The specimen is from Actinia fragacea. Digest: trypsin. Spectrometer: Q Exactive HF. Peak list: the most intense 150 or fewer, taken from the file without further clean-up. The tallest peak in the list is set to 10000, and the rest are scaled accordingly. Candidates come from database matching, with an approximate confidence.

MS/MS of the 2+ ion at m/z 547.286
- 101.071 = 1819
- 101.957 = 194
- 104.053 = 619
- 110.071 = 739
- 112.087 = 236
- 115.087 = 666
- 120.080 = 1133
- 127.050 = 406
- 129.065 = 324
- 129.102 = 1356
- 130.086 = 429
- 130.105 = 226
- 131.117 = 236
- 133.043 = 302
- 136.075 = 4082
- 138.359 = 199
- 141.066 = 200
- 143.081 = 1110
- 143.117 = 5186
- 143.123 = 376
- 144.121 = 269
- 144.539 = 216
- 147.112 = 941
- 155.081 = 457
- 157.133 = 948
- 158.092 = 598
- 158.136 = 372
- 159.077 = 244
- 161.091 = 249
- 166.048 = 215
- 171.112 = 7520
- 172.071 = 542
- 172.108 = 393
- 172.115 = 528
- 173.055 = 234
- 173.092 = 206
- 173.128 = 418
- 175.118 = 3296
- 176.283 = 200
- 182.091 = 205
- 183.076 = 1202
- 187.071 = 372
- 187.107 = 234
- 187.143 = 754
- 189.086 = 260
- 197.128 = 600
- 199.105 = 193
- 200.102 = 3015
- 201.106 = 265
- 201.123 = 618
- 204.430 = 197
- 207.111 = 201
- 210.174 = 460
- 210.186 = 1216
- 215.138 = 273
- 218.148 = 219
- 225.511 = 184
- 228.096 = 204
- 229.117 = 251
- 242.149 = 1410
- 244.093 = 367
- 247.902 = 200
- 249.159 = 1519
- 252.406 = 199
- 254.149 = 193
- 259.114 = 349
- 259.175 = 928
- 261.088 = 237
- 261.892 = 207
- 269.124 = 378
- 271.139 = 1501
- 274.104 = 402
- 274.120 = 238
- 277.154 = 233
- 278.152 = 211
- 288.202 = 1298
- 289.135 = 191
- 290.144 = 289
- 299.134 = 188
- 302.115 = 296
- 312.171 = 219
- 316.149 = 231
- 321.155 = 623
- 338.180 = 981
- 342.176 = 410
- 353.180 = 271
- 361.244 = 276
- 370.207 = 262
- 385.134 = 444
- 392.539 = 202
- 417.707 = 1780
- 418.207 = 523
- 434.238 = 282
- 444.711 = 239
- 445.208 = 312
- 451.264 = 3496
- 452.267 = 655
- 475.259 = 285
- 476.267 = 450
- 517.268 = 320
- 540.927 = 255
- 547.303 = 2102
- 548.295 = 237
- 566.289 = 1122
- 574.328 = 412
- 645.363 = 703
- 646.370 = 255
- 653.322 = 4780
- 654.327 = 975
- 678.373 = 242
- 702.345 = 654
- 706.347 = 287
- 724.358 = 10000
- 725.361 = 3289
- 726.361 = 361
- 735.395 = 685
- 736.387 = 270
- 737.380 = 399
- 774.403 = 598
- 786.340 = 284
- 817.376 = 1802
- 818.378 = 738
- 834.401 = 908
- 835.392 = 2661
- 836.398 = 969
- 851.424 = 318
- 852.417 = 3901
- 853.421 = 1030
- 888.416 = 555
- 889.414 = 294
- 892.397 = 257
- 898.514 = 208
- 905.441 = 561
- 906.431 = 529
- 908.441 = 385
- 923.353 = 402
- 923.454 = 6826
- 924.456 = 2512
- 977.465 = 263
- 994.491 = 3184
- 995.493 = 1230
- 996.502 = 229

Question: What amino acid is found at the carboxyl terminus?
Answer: Arginine, i.e. R.

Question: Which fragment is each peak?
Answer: 175.12 is y1 | 338.18 is y2 | 451.26 is y3 | 566.29 is y4 | 653.32 is y5 | 724.36 is y6 | 852.42 is y7 | 923.45 is y8 | 994.49 is y9 | 171.11 is b2 | 242.15 is b3 | 370.21 is b4 | 158.09 is y1-NH3 | 321.16 is y2-NH3 | 434.24 is y3-NH3 | 706.35 is y6-H2O | 834.40 is y7-H2O | 835.39 is y7-NH3 | 417.71 is y7-H2O(2+) | 905.44 is y8-H2O | 906.43 is y8-NH3 | 977.47 is y9-NH3 | 353.18 is b4-NH3 | 143.12 is a2 | 115.09 is internal-AA-CO | 141.07 is internal-AS-H2O | 143.08 is internal-AA | 159.08 is internal-AS | 172.11 is internal-AQ-CO | 200.10 is internal-AQ | 201.12 is internal-DL-CO | 229.12 is internal-DL | 249.16 is internal-LY-CO | 271.14 is internal-AAQ | 274.10 is internal-ASD | 277.15 is internal-LY | 316.15 is internal-SDL | 342.18 is internal-AAQA | 101.07 is immonium Q | 112.09 is immonium R-NH3 | 136.08 is immonium Y | 144.12 is a2 iso1 | 172.12 is b2 iso1 | 201.11 is internal-AQ iso1 | 418.21 is y7-H2O(2+) iso1 | 452.27 is y3 iso1 | 654.33 is y5 iso1 | 725.36 is y6 iso1 | 726.36 is y6 iso2 | 836.40 is y7-NH3 iso1 | 853.42 is y7 iso1 | 924.46 is y8 iso1 | 995.49 is y9 iso1 | 996.50 is y9 iso2

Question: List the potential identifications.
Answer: VAAQASDLYR, 0.99

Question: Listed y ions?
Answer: y1, y2, y3, y4, y5, y6, y7, y8 and y9.

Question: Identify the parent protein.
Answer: Programmed cell death 6-interacting protein-like (LOC116298363, A0A6P8IB78, Actinia tenebrosa), residues 213 to 222.

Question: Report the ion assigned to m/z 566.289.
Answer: You are looking at y4 at m/z 566.289, which corresponds to the last 4 residues (DLYR), charge 1+.

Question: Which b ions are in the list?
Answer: b2, b3 and b4.